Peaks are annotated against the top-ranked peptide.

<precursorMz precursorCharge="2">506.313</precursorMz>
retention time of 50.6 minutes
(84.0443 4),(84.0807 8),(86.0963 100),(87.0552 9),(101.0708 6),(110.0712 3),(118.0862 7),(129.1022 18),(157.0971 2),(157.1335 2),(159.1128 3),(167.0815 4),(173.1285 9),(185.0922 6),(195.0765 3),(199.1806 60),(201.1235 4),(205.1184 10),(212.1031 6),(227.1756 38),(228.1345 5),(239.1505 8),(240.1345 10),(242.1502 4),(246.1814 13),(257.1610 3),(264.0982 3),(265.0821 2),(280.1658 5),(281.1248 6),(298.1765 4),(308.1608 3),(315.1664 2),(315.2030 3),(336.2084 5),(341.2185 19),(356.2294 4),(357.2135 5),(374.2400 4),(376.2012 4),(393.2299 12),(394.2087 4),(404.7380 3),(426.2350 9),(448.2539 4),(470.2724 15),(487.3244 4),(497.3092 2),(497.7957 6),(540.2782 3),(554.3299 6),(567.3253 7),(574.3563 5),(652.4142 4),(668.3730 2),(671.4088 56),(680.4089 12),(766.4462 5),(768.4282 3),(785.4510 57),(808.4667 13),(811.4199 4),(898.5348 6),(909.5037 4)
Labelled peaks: 118.09 y1 +V, 246.18 y2 +K, 374.24 y3 +Q, 487.32 y4 +L, 574.36 y5 +S, 671.41 y6 +P, 336.21 y6²⁺, 785.45 y7 +N, 393.23 y7²⁺, 898.53 y8 +L, 227.18 b2 +LL, 341.22 b3 +N, 766.45 b7, 356.23 y3-H2O, 357.21 y3-NH3, 768.43 y7-NH3, 199.18 a2, 497.31 parent-H2O²⁺, 497.80 parent-NH3²⁺, 157.10 internal PS-CO, 167.08 internal PS-H2O, 173.13 internal SL-CO, 185.09 internal PS, 201.12 internal SL, 212.10 internal NP, 228.13 internal LN, 242.15 internal LQ, 257.16 internal QK, 280.17 internal PSL-H2O, 298.18 internal PSL, 426.24 internal PSLQ, 554.33 internal PSLQK, 84.04 imm. Q-NH3, 84.08 imm. K-NH3, 86.10 imm. L/I, 87.06 imm. N, 101.07 imm. Q
Top hit: LLNPSLQKV
Confidence: high, 99%
Mods: none
Monoisotopic mass: 1010.6124 Da
Intensity explained: 76%
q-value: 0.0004
From protein: Exportin-5 (XPO5, Q9HAV4)
Order taken from the database: none

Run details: The sample analysed here came from Homo sapiens. The sample: run type: fraction series; strain: SK-N-MC expressing HLA-A*02:01; material: cells; health: Ewing sarcoma; treatment: interferon gamma; dose: 100 IU/mL; time: 24 h; extract: HLA class I peptides (bb7.2 immunoprecipitation); fraction: 7. Digestion enzyme: none used. Instrument used: Orbitrap Fusion. Fragmentation used: HCD.